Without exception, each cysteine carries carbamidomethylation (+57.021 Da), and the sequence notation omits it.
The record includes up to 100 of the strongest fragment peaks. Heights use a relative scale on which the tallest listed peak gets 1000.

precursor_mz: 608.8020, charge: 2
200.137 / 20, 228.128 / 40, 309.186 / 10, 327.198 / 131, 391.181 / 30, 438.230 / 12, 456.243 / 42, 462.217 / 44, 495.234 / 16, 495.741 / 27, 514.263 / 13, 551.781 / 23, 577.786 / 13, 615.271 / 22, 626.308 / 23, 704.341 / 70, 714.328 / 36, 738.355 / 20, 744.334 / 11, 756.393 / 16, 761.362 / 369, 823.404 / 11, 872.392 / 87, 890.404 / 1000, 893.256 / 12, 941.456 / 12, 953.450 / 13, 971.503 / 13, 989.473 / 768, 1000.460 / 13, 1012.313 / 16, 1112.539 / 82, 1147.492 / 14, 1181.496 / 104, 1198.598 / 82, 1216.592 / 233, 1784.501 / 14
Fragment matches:
- a2, 200.137
- b3-H2O, 309.186
- b3, 327.198
- y3, 391.181
- b4-H2O, 438.230
- b4, 456.243
- y4, 462.217
- y9^2, 495.234
- y10^2, 551.781
- y6, 704.341
- b7-NH3, 738.355
- y7-NH3, 744.334
- y7, 761.362
- y8-H2O, 872.392
- y8, 890.404
- b9, 941.456
- y9, 989.473
- p, 1216.592
Peptide candidates:
* NLVEGLEADEK (0.99)
Elemental formula: C51H85N13O21 | Calculated monoisotopic mass: 1215.5983 Da | Error: -7.3 ppm | Intensity explained: 84% | Bond coverage: 8 of 10 | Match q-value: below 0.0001 | Protein's organism: Periconia digitata

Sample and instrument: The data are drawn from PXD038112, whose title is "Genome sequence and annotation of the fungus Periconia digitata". Source species: Periconia digitata. Recorded for this sample: strain: Y3 (CNCM I-4278); material: mycelium. Digestion protease: trypsin. Acquisition instrument: timsTOF Pro.